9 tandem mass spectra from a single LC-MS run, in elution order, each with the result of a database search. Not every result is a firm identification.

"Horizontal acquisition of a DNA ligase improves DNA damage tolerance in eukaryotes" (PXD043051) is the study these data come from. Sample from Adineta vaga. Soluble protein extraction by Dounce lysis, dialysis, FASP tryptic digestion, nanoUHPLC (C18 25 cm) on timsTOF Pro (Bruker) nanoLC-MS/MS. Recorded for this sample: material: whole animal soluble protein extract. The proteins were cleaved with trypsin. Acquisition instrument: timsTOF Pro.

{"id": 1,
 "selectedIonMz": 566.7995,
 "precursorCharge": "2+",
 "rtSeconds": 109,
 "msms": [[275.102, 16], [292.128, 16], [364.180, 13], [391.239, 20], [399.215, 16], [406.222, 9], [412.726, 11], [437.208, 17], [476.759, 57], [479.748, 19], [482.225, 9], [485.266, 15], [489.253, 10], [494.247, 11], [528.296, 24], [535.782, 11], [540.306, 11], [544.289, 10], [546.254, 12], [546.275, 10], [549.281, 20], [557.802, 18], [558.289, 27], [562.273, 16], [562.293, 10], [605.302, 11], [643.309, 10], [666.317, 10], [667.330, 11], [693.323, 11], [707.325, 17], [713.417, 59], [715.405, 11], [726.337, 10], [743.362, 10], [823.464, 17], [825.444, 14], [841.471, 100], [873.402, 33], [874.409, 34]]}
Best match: YQQK[Carbamidomethyl]HMLK
Conf.: 0.90
PTMs: carbamidomethylation on K4; Theoretical neutral mass: 1131.5859 Da; Residues the ladder does not order: L7-K8
Marked peaks: 275.102 b2-NH3 | 292.128 b2 | 391.239 y3 | 412.726 y6-NH3^2+ | 437.208 b6^2+ | 476.759 y7-NH3^2+ | 485.266 y7^2+ | 528.296 y4 | 557.802 prec-H2O^2+ | 558.289 prec-NH3^2+ | 605.302 b4 | 713.417 y5 | 841.471 y6 | 873.402 b6 | 874.409 b6 iso1

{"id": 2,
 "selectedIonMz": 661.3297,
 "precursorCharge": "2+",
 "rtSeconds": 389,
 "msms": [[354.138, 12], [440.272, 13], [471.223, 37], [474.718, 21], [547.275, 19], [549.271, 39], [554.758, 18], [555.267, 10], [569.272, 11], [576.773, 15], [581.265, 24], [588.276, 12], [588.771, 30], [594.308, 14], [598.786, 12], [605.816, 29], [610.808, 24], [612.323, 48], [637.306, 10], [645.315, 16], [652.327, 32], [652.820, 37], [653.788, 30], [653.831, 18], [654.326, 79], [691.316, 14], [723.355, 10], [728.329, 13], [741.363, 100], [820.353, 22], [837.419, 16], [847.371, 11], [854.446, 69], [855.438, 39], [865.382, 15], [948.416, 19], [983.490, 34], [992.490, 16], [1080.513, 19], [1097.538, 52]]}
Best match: none found

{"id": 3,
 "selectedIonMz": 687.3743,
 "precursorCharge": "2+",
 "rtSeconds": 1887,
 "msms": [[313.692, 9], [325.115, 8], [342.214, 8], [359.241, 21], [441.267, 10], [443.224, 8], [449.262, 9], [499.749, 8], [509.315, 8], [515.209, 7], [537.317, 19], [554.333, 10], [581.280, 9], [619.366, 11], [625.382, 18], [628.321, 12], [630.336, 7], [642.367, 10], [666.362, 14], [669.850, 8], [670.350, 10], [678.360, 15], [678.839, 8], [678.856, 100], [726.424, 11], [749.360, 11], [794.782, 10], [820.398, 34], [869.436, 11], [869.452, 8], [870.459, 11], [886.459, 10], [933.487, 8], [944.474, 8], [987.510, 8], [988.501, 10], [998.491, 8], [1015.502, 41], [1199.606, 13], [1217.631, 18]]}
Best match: RGLNIASC[Propionamide]EIAR
Conf.: 0.75
Marked peaks: 342.214 y3-NH3 | 359.241 y3 | 537.317 b5-NH3 | 554.333 b5 | 625.382 b6 | 678.360 prec-H2O^2+ | 678.856 prec-NH3^2+ | 749.360 y6 | 820.398 y7 | 869.436 b8-NH3 | 886.459 b8 | 933.487 y8 | 987.510 a9 | 1015.502 b9 | 1199.606 b11 | 1217.631 y11

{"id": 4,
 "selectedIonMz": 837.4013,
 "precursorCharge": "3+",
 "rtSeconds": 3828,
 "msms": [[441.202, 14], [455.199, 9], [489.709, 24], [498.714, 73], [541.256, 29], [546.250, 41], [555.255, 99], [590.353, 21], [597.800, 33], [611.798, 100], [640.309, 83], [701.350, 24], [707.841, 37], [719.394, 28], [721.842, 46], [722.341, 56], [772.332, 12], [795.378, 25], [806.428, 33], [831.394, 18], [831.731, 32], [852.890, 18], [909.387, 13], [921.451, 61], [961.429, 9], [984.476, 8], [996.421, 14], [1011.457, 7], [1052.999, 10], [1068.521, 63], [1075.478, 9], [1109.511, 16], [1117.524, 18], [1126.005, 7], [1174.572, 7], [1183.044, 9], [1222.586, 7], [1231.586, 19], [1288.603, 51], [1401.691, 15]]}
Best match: none found

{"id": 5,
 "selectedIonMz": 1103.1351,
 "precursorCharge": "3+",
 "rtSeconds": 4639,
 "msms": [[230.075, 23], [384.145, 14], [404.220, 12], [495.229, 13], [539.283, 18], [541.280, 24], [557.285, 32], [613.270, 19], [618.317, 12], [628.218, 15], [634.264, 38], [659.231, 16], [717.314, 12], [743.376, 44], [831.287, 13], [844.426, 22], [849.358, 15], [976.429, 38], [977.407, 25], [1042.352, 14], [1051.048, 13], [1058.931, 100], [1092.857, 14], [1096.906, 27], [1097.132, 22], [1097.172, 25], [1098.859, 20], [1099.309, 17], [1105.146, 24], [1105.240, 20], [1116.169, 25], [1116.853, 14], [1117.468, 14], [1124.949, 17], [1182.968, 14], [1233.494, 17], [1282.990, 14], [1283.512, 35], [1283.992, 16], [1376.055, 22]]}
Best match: DNLTLWTTDMPGDNEN[Deamidated]ANNDVQDVDDEQK
Conf.: 0.20
Lower-ranked matches: DNLTLWTTDMPGDNENANN[Deamidated]DVQDVDDEQK - 0.20; DNLTLWTTDMPGDNENAN[Deamidated]NDVQDVDDEQK - 0.15; DNLTLWTTDMPGDN[Deamidated]ENANNDVQDVDDEQK - 0.15
Too few site-determining ions to place the modification firmly.
Marked peaks for the first candidate: 230.075 b2 | 404.220 y3 | 539.283 b5-H2O | 557.285 b5 | 628.218 internal PGDNEN[Deamidated] | 634.264 y5 | 743.376 b6 | 844.426 b7 | 976.429 y8 | 1058.931 y19^2+ | 1097.132 prec-H2O^3+ | 1282.990 y23^2+ | 1376.055 y24^2+

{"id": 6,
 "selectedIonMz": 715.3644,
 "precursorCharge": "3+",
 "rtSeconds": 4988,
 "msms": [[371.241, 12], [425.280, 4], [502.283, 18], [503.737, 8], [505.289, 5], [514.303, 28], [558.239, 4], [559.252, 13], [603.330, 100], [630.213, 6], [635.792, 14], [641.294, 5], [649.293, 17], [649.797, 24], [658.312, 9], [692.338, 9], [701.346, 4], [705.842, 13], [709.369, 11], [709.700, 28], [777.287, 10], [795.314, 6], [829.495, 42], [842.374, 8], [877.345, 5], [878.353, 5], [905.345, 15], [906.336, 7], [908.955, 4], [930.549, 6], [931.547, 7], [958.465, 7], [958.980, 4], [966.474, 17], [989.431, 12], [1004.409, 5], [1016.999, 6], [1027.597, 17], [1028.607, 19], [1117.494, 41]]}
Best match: LVDDFHDFQPTILTMVPR
Conf.: 0.75
Marked peaks: 371.241 y3 | 425.280 internal PTIL | 502.283 y4 | 514.303 y9^2+ | 559.252 b9^2+ | 603.330 y5 | 649.293 b11-H2O^2+ | 649.797 b11-NH3^2+ | 658.312 b11^2+ | 705.842 b12-H2O^2+ | 709.369 y12^2+ | 709.700 prec-NH3^3+ | 829.495 y7 | 842.374 b7 | 908.955 y15^2+ | 930.549 y8 | 931.547 y8 iso1 | 966.474 y16^2+ | 989.431 b8 | 1027.597 y9 | 1028.607 y9 iso1 | 1117.494 b9

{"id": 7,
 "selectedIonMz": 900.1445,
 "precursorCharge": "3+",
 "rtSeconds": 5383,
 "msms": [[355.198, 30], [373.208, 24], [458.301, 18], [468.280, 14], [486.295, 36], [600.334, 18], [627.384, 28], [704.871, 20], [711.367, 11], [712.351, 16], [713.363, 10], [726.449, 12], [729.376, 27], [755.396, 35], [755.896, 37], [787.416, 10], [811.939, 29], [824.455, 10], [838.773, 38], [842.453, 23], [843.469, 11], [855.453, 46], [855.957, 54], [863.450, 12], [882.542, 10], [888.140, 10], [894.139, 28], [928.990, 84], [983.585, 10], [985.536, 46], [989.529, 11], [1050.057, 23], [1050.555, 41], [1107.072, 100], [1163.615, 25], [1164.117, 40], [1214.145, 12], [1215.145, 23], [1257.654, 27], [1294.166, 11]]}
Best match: unknown

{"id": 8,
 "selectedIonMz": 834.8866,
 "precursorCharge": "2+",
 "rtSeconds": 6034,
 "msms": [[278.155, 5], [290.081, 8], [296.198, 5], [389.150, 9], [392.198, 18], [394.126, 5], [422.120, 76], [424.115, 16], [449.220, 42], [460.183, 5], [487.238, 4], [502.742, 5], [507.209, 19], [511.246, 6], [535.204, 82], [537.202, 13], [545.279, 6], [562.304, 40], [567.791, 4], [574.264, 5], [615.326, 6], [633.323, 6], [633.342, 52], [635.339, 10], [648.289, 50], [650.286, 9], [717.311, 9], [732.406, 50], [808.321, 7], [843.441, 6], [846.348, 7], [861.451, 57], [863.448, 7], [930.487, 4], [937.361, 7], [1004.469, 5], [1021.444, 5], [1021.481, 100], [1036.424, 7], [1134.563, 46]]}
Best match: C[Pyro-carbamidomethyl]FMLLC[Carbamidomethyl]EVALGNMK
Conf.: 0.70
Marked peaks: 278.155 y2 | 290.081 internal C[Carbamidomethyl]E | 389.150 internal C[Carbamidomethyl]EV | 392.198 y3 | 394.126 a3 | 422.120 b3 | 449.220 y4 | 460.183 internal C[Carbamidomethyl]EVA | 507.209 a4 | 511.246 y9^2+ | 535.204 b4 | 545.279 y5-NH3 | 562.304 y5 | 567.791 y10^2+ | 615.326 y11-H2O^2+ | 633.342 y6 | 648.289 b5 | 732.406 y7 | 808.321 b6 | 843.441 y8-H2O | 861.451 y8 | 937.361 b7 | 1004.469 y9-NH3 | 1021.481 y9 | 1036.424 b8 | 1134.563 y10

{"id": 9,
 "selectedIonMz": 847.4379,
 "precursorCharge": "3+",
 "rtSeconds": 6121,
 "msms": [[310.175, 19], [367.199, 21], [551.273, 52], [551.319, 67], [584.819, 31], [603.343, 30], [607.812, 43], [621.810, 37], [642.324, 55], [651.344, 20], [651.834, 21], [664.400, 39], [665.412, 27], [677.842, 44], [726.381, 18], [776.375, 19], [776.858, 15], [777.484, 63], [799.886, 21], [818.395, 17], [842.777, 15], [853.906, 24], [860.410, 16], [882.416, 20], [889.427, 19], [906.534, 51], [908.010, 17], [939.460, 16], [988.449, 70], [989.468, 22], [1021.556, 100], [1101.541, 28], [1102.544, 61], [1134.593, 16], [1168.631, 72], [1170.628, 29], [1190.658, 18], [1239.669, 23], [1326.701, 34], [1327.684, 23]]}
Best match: none found